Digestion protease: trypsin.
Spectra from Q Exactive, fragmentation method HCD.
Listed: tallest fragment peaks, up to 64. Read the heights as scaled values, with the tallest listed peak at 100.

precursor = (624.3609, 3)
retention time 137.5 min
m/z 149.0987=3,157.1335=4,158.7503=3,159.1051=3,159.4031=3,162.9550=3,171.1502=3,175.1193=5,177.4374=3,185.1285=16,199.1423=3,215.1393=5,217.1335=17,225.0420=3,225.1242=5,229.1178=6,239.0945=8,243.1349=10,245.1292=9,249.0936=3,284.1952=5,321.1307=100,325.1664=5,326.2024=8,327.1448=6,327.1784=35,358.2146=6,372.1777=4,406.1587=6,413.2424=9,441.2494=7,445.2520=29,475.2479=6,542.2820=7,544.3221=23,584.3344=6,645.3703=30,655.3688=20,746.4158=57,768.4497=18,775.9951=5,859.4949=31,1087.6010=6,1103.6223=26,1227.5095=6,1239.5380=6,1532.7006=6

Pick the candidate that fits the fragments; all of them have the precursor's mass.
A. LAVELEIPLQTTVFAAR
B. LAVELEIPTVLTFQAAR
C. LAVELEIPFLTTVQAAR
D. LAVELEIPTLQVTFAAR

C, sequence LAVELEIPFLTTVQAAR. Matched ions (b and y): 7 for A, 8 for B, 12 for C and 7 for D.

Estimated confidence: 0.99
Fragment ions: 746.4158 [y7], 859.4949 [y8], 645.3703 [y6], 445.2520 [y4], 1103.6223 [y10], 544.3221 [y5], 655.3688 [b6], 768.4497 [b7], 217.1335 [int PF-CO], 185.1285 [b2], 243.1349 [int EL], 413.2424 [b4], 245.1292 [int PF], 229.1178 [int VE], 358.2146 [int IPF], 175.1193 [y1], 284.1952 [b3], 215.1393 [int LT], 225.1242 [int EL-H2O], 372.1777 [int ELE], 157.1335 [a2]